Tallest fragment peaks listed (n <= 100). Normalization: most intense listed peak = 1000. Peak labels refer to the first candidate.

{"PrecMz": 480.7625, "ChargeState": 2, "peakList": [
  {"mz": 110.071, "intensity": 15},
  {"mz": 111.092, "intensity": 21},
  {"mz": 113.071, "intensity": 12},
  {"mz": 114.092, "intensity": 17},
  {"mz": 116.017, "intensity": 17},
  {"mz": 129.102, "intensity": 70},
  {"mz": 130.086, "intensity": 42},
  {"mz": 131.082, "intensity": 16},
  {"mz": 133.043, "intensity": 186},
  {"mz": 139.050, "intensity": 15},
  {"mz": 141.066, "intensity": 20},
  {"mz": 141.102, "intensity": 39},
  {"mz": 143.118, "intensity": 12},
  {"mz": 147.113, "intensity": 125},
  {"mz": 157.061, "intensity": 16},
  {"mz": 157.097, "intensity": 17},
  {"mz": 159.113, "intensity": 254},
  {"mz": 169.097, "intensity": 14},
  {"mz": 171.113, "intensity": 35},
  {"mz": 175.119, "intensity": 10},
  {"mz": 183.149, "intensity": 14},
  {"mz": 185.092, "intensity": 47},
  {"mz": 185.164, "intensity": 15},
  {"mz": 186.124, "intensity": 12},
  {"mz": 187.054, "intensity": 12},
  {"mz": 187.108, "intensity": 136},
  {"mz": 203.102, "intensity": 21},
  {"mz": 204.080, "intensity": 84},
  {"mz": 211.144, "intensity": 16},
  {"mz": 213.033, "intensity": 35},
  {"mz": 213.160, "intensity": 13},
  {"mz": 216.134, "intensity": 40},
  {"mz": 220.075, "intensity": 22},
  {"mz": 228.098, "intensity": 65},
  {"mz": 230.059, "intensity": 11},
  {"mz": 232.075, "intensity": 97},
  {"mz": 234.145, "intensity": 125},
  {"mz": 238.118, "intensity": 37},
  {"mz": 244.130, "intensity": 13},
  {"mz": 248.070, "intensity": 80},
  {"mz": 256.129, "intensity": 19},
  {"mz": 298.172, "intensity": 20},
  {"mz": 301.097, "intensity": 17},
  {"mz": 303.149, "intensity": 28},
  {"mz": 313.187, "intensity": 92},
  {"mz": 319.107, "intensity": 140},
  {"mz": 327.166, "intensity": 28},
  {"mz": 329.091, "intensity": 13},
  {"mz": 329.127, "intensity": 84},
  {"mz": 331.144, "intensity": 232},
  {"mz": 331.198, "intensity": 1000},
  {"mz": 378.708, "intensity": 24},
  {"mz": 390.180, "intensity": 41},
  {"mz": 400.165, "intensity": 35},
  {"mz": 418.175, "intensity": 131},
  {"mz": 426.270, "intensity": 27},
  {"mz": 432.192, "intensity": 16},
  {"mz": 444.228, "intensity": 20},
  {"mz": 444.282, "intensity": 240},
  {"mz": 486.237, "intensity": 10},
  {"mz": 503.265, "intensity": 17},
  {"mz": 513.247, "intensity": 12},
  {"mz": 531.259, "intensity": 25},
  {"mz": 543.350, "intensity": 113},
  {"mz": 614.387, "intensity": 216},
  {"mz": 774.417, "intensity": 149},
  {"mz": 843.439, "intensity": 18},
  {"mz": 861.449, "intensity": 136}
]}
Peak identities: 147.11 y1 +K | 234.15 y2 +S | 331.20 y3 +P | 444.28 y4 +L | 543.35 y5 +V | 614.39 y6 +A | 774.42 y7 +C(cam) | 861.45 y8 +S | 187.11 b2 +VS | 418.18 b4 +C(cam)A | 129.10 y1-H2O | 130.09 y1-NH3 | 216.13 y2-H2O | 313.19 y3-H2O | 426.27 y4-H2O | 378.71 y7-H2O^2 | 843.44 y8-H2O | 169.10 b2-H2O | 329.13 b3-H2O | 400.17 b4-H2O | 159.11 a2 | 390.18 a4 | 143.12 int(AV-CO) | 157.10 int(PS-CO) | 171.11 int(AV) | 183.15 int(LP-CO) | 185.09 int(PS) | 185.16 int(VL-CO) | 204.08 int(C(cam)A-CO) | 211.14 int(LP) | 213.16 int(VL) | 220.08 int(SC(cam)-CO) | 230.06 int(SC(cam)-H2O) | 232.08 int(C(cam)A) | 248.07 int(SC(cam)) | 301.10 int(SC(cam)A-H2O) | 319.11 int(SC(cam)A) | 331.14 int(C(cam)AV) | 444.23 int(C(cam)AVL) | 133.04 imm. C(cam)
Candidates:
1. VSC(cam)AVLPSK (prob. 0.99)
Formula: C41H73N11O13S
Share of listed intensity explained: 88%
Backbone bonds with an ion: 8 of 8
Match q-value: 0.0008
Measured neutral mass: 959.510 Da
Residues whose order the peaks leave open: none

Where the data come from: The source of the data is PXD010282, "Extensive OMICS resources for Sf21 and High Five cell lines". Species in the dataset: Spodoptera frugiperda and Trichoplusia ni. The sample was digested using trypsin. Fragment m/z values are singly charged equivalents where a charge could be assigned, and as recorded otherwise.